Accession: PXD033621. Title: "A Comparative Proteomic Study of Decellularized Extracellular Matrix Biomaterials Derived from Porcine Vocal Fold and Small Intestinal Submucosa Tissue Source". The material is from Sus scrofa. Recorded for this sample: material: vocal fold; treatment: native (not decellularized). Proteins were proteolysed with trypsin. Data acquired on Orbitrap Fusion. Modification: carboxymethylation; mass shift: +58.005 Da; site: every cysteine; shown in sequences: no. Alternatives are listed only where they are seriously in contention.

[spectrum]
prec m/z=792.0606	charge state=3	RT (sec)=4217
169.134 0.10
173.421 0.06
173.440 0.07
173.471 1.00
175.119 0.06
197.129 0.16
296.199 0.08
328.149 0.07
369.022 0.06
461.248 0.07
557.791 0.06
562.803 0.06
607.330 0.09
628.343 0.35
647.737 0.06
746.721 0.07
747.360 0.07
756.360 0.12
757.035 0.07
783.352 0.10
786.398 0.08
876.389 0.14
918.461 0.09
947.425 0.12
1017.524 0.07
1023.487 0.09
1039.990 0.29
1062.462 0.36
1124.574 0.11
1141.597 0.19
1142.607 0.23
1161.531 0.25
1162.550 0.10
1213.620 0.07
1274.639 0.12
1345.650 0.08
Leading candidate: VPVPEDKYTALVDAEEQEDVK [fairly confident]
PTMs: none; Molecular formula: C104H164N24O39; Error: +0.5 ppm; Source protein: ATP synthase peripheral stalk subunit d, mitochondrial (ATP5PD, A0A8D0MU98); Location: 89-109; Species: Sus scrofa; Residues the ladder does not order: V1-P2, P4-T9, A10-L11, E16-K21
What each peak is:
1062.462 → y9
1039.990 → y18++
1161.531 → y10
197.129 → b2
876.389 → y7
947.425 → y8
169.134 → a2
607.330 → b11++
296.199 → b3
786.398 → precursor-NH3+++
1345.650 → y12
747.360 → y6